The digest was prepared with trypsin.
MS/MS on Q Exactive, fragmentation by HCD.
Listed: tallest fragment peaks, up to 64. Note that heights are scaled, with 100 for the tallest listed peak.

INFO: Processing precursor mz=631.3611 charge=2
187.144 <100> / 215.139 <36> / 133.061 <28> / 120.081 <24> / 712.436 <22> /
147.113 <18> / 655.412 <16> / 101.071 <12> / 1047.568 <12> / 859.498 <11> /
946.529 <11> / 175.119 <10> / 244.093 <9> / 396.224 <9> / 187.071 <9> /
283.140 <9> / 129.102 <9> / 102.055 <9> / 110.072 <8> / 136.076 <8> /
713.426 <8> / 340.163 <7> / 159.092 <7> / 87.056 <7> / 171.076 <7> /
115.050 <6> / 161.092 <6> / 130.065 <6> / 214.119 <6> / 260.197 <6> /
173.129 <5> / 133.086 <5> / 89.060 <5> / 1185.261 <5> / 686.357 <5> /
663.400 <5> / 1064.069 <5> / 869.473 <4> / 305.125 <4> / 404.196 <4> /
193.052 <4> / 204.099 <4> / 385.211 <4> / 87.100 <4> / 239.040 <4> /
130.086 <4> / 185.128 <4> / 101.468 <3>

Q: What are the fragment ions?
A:
  147.113 y1
  260.197 y2
  655.412 y6
  712.436 y7
  859.498 y8
  946.529 y9
  1047.568 y10
  215.139 b2
  129.102 y1-H2O
  130.086 y1-NH3
  385.211 b4-H2O
  686.357 b7-H2O
  187.144 a2
  283.140 int PAN
  340.163 int GPAN
  396.224 int PANL
  87.056 N immonium
  120.081 F immonium

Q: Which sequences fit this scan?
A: TLTSFGPANLIK, probability 99%

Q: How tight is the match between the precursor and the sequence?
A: The m/z should be 631.3612 in theory, so the error is -0.1 ppm.

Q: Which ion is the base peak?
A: The signal at m/z 187.144 is annotated a2: the first 2 residues (TL), charge 1+, minus CO.

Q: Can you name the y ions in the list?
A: y1, y2, y6, y7, y8, y9 and y10.